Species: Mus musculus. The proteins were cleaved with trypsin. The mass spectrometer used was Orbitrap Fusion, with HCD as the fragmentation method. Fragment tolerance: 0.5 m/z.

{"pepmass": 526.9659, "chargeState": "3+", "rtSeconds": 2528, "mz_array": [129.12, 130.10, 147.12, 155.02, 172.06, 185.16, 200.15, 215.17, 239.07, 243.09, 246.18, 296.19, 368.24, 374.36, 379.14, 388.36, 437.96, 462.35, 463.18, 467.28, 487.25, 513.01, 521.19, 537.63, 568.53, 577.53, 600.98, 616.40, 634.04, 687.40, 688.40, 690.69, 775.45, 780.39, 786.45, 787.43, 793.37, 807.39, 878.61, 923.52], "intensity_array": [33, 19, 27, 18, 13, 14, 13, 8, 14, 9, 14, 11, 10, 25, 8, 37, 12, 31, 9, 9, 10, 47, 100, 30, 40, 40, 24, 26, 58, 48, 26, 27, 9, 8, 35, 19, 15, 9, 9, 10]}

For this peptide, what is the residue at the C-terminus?
Lysine, symbol K.

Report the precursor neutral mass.
Taking the proton mass 1.00728 off the m/z and then multiplying by 3 gives 1577.876 Da.

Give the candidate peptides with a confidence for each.
QALLETHVAELQVK
Certainty: near certain

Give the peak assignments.
147.12 → y1
246.18 → y2
374.36 → y3
487.25 → y4
616.40 → y5
687.40 → y6
786.45 → y7
923.52 → y8
462.35 → y8^2
513.01 → y9^2
577.53 → y10^2
634.04 → y11^2
690.69 → y12^2
200.15 → b2
793.37 → b7
129.12 → y1-H2O
379.14 → y10-H2O^3
296.19 → b3-NH3
775.45 → b7-H2O
388.36 → b7-H2O^2
437.96 → b8-H2O^2
172.06 → a2
521.19 → p-H2O^3
688.40 → y6 isotope
787.43 → y7 isotope

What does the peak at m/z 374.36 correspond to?
mz=374.36; ion=y3; description=the last 3 residues (QVK), charge 1+